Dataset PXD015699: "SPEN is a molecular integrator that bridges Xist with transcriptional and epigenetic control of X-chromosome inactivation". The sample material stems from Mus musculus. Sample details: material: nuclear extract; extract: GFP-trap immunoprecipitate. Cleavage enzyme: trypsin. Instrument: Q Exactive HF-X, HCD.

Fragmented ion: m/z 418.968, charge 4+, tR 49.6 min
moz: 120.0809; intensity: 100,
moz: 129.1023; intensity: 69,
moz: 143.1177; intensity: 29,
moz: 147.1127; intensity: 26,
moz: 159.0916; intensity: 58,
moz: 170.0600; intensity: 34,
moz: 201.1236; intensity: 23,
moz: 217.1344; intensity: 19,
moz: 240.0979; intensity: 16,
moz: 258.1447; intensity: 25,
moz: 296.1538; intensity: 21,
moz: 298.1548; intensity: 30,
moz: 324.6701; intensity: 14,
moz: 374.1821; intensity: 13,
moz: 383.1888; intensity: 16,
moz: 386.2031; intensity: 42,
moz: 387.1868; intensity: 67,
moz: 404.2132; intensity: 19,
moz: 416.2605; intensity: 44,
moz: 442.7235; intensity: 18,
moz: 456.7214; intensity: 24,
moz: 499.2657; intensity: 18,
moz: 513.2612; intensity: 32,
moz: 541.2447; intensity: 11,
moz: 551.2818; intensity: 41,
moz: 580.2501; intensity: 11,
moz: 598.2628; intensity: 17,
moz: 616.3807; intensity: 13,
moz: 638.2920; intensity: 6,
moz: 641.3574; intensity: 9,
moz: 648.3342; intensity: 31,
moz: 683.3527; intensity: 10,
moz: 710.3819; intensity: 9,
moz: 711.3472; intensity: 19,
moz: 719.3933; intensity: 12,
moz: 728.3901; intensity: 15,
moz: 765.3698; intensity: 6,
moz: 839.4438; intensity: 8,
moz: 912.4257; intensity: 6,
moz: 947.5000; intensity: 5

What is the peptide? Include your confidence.
WKPEHSFLPFQEK - 99%

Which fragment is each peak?
Imm-F (120.08), y1-H2O (129.10), y1 (147.11), Imm-W (159.09), y2-H2O (258.14), b2-NH3 (298.15), y5²⁺ (324.67), b6-H2O²⁺ (374.18), b6²⁺ (383.19), y3-H2O (386.20), y3-NH3 (387.19), y3 (404.21), b7²⁺ (456.72), b8²⁺ (513.26), y4 (551.28), internal-PEHSF (598.26), y5 (648.33), internal-PEHSFL (711.35), b6 (765.37)
Likely co-fragmented peptide: LRELESILQR/3 at m/z 419.58, with y3 (416.26), y5 (616.38), b5 (641.36), b6 (728.39)